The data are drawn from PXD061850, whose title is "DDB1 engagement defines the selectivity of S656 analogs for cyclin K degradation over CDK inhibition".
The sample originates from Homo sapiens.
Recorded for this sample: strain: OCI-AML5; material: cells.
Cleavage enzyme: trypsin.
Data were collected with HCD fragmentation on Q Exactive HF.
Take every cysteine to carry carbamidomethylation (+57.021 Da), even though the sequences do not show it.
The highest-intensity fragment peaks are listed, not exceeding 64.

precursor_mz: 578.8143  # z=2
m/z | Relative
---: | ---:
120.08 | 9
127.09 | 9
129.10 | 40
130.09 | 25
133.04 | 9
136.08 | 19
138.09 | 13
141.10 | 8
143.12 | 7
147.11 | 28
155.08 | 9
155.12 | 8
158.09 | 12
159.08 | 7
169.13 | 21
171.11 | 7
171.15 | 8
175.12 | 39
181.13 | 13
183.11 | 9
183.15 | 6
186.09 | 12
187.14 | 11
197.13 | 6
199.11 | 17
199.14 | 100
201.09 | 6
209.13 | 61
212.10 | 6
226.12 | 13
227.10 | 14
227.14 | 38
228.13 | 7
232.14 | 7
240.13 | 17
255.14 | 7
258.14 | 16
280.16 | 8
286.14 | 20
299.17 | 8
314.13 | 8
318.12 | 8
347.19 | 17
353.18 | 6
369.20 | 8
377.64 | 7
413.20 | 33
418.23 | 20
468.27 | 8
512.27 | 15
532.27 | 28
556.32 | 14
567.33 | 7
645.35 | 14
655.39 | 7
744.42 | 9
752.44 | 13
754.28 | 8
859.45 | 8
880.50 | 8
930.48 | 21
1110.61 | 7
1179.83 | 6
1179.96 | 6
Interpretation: [+26.0157]-VTADVINAAEK - strong
PTMs: an acetaldehyde adduct on the N-terminus
Theoretical neutral mass: 1155.6136 Da
Intensity explained: 57%
Bond coverage: 8 of 10
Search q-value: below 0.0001
Taxon: Homo sapiens
Observed mass: 1155.614 Da
Identified fragments: y1-18 at 129.10; y1-17 at 130.09; y1 at 147.11; internal-NA-28 at 158.09; internal-NA at 186.09; a2 at 199.14; internal-AE at 201.09; b2-18 at 209.13; b2 at 227.14; internal-IN at 228.13; y2-18 at 258.14; b3-18 at 280.16; internal-ADV at 286.14; internal-INA at 299.17; y3 at 347.19; b4 at 413.20; y4 at 418.23; b5 at 512.27; y5 at 532.27; y6 at 645.35; y7 at 744.42; y8 at 859.45; y9 at 930.48